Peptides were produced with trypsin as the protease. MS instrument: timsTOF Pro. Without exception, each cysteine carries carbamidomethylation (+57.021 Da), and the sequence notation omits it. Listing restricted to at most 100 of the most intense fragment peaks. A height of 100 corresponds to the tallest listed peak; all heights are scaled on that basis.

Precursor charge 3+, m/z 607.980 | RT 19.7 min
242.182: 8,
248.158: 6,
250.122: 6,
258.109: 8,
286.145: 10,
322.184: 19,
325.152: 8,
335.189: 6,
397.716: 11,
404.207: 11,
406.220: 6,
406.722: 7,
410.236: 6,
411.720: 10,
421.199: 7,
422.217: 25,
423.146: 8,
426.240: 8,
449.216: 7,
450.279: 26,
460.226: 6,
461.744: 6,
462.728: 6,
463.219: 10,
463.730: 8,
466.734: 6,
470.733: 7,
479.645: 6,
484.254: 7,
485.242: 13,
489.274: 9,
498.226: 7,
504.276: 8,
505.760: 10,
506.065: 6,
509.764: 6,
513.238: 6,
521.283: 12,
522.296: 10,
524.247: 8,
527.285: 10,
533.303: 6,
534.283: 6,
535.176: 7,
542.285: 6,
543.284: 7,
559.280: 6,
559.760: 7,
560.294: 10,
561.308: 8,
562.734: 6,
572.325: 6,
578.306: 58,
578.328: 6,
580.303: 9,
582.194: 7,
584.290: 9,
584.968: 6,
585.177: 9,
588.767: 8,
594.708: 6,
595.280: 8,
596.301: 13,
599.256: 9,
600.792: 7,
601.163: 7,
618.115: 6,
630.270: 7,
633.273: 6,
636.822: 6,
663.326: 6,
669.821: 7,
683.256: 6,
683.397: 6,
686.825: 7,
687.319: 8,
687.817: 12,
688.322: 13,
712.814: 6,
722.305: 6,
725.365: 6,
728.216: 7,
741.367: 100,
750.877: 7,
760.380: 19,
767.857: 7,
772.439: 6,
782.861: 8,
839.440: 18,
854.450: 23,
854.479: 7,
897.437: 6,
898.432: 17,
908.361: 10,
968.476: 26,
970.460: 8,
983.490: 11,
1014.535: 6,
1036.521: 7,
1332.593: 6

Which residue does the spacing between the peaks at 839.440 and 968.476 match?
The step is 129.036; glutamate (E) has residue mass 129.043 and matches it.

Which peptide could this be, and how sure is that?
- AHLKPYEEIYGVSSTK - 99%

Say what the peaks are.
248.16 = y2; 335.19 = y3; 422.22 = y4; 521.28 = y5; 578.31 = y6; 741.37 = y7; 854.45 = y8; 983.49 = y9; 686.83 = y12++; 750.88 = y13++; 322.18 = b3; 450.28 = b4; 839.44 = b7; 968.48 = b8; 404.21 = y4-H2O; 560.29 = y6-H2O